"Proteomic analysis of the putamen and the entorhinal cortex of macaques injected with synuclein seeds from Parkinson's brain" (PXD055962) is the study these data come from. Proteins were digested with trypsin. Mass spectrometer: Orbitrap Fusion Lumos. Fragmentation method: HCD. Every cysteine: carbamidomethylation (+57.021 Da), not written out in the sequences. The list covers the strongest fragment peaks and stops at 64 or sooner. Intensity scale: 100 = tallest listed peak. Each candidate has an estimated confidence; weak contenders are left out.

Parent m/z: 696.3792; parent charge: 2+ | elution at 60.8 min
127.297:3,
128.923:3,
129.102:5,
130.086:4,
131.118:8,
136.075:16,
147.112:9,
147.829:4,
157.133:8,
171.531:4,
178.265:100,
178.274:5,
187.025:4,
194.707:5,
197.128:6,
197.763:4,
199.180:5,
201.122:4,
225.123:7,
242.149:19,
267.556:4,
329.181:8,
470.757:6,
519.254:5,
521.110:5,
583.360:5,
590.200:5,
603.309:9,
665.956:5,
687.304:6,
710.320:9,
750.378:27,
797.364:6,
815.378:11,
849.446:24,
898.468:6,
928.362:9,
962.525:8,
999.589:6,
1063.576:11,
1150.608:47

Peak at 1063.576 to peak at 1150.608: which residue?
The gap amounts to 87.032; the matching residue is serine (S) at residue mass 87.032.

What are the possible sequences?
1. LQSTLVFEEIGR (confidence 99%)

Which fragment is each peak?
b2-NH3 = 225.123, b2 = 242.149, b3 = 329.181, y5 = 603.309, y6 = 750.378, y7 = 849.446, y8 = 962.525, y9 = 1063.576, y10 = 1150.608